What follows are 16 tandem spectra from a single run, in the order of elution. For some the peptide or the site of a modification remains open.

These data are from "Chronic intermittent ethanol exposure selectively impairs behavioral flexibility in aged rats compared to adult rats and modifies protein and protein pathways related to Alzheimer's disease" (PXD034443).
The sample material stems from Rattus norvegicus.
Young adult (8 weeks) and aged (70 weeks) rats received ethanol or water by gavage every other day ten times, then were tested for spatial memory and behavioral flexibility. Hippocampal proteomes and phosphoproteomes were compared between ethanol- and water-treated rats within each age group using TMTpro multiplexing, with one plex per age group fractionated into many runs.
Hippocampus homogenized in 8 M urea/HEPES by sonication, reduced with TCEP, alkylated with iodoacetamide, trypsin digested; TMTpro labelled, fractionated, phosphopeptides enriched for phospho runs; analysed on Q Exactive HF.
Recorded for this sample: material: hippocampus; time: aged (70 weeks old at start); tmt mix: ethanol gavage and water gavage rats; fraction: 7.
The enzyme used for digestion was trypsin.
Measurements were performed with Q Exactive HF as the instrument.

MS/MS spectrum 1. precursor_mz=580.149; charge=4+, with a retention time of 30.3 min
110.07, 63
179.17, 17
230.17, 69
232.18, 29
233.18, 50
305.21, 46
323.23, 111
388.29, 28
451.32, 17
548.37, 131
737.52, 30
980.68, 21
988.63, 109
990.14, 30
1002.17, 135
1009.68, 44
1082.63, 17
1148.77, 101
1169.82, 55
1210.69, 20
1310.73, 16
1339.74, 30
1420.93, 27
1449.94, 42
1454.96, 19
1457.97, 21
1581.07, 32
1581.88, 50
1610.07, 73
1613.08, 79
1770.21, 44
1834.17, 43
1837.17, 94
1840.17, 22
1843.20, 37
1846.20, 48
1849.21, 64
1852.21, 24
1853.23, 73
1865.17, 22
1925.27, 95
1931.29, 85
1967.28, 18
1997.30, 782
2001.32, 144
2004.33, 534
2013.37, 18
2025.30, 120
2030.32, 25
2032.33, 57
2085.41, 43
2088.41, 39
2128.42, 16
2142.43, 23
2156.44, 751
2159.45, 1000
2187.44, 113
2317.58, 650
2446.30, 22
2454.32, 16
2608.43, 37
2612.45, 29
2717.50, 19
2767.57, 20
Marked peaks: 305.21 is whole tag, 451.32 is y1+, 737.52 is b1+, 980.68 is y3+, 1581.07 is y6+, 2317.58 is p+
Peptide candidates: {"(tmtpro)-K(tmtpro)AK(tmtpro)PPK(tmtpro)K(tmtpro)": "outside chance", "(tmtpro)-K(tmtpro)AK(tmtpro)PK(tmtpro)PK(tmtpro)": "outside chance"}
Two adjacent residues could be the other way round.

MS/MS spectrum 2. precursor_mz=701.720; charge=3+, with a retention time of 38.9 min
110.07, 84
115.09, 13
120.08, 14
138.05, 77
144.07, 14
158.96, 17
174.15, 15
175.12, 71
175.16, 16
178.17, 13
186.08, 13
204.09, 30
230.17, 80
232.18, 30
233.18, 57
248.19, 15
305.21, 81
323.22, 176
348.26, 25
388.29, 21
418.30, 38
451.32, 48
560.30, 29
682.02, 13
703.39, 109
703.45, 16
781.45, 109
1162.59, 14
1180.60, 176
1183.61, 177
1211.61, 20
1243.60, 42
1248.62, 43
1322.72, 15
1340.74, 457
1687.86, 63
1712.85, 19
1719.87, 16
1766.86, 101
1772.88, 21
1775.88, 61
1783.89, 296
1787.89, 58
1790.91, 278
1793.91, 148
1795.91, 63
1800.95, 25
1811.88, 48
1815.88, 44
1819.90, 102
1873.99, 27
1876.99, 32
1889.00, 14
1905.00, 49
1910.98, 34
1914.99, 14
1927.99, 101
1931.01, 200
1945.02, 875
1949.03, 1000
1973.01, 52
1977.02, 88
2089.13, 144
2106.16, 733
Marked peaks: no assignments
Peptide candidates: unknown

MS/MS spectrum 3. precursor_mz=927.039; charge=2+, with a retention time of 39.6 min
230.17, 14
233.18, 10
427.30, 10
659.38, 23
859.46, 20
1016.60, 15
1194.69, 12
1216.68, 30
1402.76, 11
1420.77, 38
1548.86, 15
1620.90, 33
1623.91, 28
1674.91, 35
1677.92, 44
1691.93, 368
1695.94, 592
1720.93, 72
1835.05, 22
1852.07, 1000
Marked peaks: no assignments
Peptide candidates: no confident match

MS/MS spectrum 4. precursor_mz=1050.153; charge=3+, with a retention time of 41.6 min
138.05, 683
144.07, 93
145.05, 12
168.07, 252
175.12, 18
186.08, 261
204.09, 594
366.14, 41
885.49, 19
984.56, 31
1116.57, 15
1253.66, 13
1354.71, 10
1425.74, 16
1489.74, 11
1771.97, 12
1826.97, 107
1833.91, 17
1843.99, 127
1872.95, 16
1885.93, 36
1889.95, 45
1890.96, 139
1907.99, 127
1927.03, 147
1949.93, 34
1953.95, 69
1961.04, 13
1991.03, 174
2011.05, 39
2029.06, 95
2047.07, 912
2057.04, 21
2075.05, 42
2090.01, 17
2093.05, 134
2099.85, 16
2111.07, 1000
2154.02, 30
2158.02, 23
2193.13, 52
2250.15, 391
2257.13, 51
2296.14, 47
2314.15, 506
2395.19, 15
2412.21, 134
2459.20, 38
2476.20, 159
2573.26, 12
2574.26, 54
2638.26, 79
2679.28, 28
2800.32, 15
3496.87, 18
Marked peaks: no assignments
Peptide candidates: no reliable match

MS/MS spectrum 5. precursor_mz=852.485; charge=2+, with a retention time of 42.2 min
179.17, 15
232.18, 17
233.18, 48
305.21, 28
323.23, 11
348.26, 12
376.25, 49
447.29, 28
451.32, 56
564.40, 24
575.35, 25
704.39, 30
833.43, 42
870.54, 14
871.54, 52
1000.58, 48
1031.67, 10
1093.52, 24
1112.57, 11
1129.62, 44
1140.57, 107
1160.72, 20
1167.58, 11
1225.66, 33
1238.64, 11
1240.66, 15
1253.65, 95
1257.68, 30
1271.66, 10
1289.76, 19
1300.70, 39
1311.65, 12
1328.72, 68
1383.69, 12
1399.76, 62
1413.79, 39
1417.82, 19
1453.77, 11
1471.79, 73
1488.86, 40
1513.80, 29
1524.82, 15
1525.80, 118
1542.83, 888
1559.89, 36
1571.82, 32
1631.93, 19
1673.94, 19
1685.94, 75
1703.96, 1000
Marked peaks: no assignments
Peptide candidates: unassigned

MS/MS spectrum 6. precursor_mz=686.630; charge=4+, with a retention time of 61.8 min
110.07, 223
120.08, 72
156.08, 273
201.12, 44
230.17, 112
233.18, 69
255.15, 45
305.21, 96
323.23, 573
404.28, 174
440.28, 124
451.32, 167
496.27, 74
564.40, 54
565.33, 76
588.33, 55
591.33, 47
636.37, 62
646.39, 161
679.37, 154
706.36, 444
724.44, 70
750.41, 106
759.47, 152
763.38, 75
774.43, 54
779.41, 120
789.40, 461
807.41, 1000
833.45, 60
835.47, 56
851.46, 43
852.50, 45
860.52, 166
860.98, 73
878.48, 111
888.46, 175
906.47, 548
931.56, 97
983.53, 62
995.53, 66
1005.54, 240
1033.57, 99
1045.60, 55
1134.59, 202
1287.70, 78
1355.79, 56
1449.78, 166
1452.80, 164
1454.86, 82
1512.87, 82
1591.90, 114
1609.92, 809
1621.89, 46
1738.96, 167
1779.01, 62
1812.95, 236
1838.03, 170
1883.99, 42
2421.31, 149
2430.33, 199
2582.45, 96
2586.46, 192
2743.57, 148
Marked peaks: no assignments
Peptide candidates: unknown

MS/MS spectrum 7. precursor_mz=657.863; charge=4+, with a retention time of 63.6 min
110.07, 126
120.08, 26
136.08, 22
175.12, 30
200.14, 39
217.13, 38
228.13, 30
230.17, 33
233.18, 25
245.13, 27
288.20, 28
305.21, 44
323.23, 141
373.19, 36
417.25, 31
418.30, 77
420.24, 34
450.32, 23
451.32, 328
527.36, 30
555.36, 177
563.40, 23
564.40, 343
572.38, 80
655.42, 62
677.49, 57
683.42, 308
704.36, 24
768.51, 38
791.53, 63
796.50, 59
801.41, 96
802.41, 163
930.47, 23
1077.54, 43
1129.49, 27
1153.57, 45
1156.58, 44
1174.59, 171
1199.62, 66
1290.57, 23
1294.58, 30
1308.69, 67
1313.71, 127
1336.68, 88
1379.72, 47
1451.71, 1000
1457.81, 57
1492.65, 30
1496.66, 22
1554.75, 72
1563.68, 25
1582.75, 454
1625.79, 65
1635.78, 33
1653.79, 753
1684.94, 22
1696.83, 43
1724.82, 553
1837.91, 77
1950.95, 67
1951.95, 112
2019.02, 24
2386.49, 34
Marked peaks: no assignments
Peptide candidates: no peptide assigned

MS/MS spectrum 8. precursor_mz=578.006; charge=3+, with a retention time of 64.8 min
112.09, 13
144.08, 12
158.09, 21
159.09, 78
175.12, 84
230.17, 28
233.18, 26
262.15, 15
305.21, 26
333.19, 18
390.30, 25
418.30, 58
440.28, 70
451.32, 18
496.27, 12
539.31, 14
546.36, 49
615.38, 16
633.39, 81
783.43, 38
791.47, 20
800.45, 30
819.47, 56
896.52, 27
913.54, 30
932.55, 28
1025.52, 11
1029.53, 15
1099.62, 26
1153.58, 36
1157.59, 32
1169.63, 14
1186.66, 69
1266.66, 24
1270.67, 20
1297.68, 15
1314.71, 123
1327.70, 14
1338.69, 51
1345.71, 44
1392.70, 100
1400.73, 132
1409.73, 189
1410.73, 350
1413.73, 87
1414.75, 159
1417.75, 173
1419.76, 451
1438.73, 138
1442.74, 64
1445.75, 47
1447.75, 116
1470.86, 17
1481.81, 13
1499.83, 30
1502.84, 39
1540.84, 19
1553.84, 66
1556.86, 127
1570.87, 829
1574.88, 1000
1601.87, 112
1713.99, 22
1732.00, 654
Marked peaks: no assignments
Peptide candidates: none found

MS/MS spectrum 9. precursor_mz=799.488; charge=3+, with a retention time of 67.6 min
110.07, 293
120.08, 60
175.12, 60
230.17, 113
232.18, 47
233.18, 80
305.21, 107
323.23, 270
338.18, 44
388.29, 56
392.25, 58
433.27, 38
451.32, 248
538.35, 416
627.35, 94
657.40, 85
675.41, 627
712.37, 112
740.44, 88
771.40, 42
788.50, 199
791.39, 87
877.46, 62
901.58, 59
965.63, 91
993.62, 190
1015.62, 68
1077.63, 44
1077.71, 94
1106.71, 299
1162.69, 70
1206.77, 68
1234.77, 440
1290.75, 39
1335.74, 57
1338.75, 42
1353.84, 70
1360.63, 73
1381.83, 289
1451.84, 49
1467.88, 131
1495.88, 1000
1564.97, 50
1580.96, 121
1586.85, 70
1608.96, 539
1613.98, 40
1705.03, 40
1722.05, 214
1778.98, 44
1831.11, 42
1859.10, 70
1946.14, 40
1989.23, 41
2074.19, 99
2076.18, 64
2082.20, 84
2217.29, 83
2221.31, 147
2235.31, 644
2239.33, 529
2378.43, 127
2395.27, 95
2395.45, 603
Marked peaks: no assignments
Peptide candidates: unidentified

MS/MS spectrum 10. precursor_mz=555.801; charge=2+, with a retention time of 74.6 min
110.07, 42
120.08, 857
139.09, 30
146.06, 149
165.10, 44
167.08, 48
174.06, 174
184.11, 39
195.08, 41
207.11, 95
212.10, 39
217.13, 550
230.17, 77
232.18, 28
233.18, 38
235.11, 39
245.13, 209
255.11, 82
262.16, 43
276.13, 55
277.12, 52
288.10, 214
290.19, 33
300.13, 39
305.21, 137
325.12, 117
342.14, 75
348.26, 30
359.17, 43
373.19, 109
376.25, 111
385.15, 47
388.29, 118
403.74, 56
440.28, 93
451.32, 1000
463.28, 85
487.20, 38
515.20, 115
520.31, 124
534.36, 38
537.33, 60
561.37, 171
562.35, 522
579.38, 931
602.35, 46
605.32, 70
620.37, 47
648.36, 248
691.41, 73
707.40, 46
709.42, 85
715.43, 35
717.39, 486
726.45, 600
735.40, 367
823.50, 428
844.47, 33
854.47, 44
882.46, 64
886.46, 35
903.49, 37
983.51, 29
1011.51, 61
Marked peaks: no assignments
Peptide candidates: no reliable match

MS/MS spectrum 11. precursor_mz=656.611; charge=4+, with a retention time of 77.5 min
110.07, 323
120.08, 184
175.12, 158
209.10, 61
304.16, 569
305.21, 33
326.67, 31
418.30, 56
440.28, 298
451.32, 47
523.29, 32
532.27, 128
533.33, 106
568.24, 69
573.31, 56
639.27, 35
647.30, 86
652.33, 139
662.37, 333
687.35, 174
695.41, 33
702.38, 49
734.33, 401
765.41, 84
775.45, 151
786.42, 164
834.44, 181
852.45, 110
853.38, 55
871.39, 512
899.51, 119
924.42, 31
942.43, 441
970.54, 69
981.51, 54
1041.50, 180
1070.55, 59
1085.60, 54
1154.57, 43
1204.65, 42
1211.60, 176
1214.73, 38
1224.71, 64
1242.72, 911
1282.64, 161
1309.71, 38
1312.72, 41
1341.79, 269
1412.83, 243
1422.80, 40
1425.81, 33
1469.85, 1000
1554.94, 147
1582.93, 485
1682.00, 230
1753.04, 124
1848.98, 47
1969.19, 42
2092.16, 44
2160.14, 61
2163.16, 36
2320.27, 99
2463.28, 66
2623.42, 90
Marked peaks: no assignments
Peptide candidates: unidentified

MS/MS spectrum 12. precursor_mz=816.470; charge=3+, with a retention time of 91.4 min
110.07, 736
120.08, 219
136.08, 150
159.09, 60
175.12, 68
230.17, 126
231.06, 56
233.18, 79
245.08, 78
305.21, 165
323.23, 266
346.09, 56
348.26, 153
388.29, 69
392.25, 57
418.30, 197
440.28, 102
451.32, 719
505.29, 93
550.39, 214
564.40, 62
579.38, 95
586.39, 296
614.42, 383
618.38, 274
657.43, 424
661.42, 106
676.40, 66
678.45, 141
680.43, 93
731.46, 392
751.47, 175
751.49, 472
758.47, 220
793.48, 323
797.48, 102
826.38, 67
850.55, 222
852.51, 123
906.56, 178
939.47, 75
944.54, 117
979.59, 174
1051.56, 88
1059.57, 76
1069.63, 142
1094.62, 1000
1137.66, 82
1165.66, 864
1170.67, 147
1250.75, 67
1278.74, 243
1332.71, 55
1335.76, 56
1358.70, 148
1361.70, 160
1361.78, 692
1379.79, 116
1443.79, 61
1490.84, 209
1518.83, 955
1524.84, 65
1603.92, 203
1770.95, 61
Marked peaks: no assignments
Peptide candidates: no confident match

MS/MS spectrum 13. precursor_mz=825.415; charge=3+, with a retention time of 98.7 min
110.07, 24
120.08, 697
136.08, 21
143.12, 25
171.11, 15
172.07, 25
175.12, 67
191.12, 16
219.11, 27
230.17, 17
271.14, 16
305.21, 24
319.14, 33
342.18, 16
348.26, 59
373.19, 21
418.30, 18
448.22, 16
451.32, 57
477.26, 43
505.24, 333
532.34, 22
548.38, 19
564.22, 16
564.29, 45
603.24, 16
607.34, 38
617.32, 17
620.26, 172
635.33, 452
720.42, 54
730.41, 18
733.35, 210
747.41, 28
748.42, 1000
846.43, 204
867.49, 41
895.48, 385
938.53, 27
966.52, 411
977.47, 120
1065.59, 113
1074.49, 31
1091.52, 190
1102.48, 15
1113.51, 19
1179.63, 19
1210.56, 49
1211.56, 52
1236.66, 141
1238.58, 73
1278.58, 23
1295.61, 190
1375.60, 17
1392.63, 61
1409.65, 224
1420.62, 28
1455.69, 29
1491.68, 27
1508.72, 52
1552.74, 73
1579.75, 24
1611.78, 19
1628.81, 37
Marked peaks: no assignments
Peptide candidates: unassigned

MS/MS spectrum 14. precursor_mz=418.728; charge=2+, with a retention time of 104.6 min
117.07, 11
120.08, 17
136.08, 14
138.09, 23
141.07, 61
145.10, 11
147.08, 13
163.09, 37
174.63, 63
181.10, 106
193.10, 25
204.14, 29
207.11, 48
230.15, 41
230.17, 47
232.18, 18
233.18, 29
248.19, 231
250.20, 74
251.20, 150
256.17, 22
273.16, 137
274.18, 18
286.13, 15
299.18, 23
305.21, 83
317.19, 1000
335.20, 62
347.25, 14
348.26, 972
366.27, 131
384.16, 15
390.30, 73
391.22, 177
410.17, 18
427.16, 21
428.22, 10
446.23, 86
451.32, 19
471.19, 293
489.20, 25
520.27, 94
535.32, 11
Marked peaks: no assignments
Peptide candidates: unidentified

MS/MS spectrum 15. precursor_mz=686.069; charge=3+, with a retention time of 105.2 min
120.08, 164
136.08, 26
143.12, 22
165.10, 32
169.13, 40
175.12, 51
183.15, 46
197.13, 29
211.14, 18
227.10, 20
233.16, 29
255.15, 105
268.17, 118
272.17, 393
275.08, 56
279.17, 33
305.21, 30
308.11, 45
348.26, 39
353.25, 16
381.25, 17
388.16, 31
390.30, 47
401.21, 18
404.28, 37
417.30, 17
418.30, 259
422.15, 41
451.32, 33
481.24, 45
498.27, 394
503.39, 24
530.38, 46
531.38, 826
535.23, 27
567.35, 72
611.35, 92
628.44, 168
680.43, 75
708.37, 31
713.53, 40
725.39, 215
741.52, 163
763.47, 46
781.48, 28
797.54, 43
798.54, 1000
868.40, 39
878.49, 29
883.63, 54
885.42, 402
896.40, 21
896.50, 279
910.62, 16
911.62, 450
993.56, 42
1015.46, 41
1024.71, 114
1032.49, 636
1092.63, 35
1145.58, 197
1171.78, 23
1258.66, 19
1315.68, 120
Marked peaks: no assignments
Peptide candidates: unknown

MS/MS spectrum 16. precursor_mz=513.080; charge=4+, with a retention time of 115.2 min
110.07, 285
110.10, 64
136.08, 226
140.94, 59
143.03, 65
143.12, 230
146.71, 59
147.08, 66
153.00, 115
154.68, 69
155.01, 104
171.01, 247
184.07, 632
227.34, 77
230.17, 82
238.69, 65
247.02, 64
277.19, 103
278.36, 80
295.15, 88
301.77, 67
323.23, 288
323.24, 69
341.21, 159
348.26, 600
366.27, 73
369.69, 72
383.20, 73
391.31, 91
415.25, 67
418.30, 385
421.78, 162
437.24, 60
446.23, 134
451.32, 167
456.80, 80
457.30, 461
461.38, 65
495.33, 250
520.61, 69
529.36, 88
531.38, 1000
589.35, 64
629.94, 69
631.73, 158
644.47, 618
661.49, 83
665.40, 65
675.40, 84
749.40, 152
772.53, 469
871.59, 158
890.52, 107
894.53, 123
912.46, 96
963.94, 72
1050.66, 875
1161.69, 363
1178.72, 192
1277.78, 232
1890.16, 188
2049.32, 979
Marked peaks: no assignments
Peptide candidates: unidentified